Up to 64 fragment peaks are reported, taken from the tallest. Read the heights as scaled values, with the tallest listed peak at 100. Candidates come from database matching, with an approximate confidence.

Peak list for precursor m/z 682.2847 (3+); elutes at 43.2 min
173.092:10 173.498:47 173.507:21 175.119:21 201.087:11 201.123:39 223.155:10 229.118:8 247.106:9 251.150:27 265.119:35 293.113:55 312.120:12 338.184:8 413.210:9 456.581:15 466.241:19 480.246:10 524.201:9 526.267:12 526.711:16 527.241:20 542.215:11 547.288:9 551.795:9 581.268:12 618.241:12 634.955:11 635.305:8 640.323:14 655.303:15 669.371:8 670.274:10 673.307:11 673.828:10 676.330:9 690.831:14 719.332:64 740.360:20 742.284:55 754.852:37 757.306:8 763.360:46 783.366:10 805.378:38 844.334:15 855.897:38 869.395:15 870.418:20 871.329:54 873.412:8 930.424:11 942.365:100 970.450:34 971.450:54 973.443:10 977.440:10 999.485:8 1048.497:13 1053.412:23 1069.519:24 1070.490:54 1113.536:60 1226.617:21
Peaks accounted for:
y7	942.365
y5	742.284
y6	871.329
y1	175.119
y3	466.241
y8-H2O²⁺	526.711
b8-H2O	844.334
b3-H2O	312.120
y4	581.268
b2	201.087
b5-H2O	542.215
a2	173.092
b6-H2O	670.274
y2	338.184
b7-H2O	757.306
Leading candidate: EAEETQSSLQAEC[Carboxymethyl]DQYR
Estimated probability: 0.99
Alternative assignments: none
Formula: C81H125N23O37S | Error: -0.2 ppm | Intensity explained: 25% | Backbone bonds with an ion: 8 of 16 | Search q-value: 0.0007 | Residues whose order the peaks leave open: E1-A2, E3-Q10

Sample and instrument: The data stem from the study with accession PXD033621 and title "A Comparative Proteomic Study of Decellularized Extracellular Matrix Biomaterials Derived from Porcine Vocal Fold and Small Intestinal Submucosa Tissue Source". Sample organism: Sus scrofa. Proteolytic enzyme: trypsin. Measured on Orbitrap Fusion.